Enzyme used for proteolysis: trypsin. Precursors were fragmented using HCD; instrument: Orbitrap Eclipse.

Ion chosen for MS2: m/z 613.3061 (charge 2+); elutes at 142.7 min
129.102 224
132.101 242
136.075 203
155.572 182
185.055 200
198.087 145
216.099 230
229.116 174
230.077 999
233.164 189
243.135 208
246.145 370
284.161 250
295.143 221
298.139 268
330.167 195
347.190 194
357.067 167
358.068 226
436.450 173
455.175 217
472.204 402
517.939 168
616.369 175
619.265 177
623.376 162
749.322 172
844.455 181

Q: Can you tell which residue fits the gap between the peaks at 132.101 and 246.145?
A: The spacing of 114.044 matches asparagine (N), whose residue mass is 114.043.

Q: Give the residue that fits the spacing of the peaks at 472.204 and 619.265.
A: With a residue mass of 147.068, phenylalanine (F) matches the gap of 147.061.

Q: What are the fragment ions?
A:
y1	132.10
internal TN-H2O	198.09
internal TN	216.10
y2-NH3	229.12
b2	230.08
internal LE	243.14
y2	246.15
internal FF	295.14
y3-NH3	330.17
y3	347.19
b4-NH3	455.18
b4	472.20
b5	619.27
b6-NH3	749.32

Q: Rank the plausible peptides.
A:
- DNLEFFLTNL, probability 99%